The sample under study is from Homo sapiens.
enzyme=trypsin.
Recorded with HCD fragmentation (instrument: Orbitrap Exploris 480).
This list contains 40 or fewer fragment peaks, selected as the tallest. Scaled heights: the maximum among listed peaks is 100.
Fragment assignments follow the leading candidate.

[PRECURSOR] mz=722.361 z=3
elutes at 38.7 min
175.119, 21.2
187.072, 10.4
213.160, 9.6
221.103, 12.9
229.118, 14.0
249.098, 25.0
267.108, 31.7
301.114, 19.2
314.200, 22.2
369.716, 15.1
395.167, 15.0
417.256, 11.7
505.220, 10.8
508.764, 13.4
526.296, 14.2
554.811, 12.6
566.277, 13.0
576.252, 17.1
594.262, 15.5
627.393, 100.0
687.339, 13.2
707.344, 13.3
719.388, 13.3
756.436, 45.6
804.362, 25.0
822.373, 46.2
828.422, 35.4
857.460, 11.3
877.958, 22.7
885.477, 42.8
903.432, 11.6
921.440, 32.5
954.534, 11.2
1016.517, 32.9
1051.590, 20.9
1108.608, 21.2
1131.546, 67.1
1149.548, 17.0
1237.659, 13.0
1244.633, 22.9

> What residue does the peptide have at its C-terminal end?
Arginine, R.

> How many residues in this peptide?
Length: 18 residues.

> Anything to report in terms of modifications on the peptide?
Nope.

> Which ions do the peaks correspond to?
| m/z | ion |
|---|---|
| 175.119 | y1 |
| 417.256 | y3 |
| 627.393 | y5 |
| 314.200 | y5^2 |
| 756.436 | y6 |
| 885.477 | y7 |
| 1016.517 | y8 |
| 508.764 | y8^2 |
| 1131.546 | y9 |
| 566.277 | y9^2 |
| 1244.633 | y10 |
| 267.108 | b2 |
| 395.167 | b3 |
| 594.262 | b5 |
| 707.344 | b6 |
| 822.373 | b7 |
| 921.440 | b8 |
| 1149.548 | b10 |
| 369.716 | y6-H2O^2 |
| 249.098 | b2-H2O |
| 576.252 | b5-H2O |
| 804.362 | b7-H2O |
| 903.432 | b8-H2O |
| 213.160 | internal VL |
| 229.118 | internal LD |

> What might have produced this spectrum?
EHQQALDVLDMEEPINKR (99%)